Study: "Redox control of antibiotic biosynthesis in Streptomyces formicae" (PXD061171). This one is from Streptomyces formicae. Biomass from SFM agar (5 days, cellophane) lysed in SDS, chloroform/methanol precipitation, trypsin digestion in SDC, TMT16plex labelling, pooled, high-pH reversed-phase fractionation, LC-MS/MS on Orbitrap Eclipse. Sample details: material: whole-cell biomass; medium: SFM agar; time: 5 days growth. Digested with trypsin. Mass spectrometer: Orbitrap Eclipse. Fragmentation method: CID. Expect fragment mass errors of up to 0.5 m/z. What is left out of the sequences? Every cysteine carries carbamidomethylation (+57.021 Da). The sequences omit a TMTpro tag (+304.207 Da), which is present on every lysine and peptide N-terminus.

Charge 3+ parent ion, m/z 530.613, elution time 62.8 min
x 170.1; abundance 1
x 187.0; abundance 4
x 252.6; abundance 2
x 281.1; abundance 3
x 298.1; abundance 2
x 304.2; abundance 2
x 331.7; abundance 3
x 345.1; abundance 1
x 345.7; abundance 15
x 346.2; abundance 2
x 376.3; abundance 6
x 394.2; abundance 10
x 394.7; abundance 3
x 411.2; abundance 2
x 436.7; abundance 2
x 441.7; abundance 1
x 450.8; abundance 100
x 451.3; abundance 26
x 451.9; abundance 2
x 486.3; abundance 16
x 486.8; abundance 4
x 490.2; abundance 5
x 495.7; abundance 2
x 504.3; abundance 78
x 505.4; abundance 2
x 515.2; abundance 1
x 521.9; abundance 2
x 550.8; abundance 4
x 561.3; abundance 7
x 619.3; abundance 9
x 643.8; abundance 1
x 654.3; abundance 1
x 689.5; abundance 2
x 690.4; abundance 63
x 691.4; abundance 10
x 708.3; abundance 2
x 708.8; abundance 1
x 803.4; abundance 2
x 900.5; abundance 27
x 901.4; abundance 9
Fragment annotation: 490.2: y_3; 619.3: y_4; 345.7: y_5^2+; 803.4: y_6; 376.3: b_1; 504.3: b_2; 561.3: b_3; 394.2: b_5^2+; 550.8: b_8^2+; 450.8: y_7^2+ or b_6^2+; 486.3: b_2-H2O or b_7^2+; 690.4: y_5 or b_4; 900.5: y_7 or b_6; 505.4: b_2 iso1
Ranked matches:
#1 AQGEPLAEWER | confident
Mods: only the fixed ones
Elemental formula: C64[13C]7H109N17[15N]2O22
Theoretical neutral mass: 1588.8170 Da
Bond coverage: 7 of 10
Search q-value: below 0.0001
Source protein: Small ribosomal subunit protein uS2 (rpsB, A0A291QG86)
Location: 243-253
Measured neutral mass: 1588.817 Da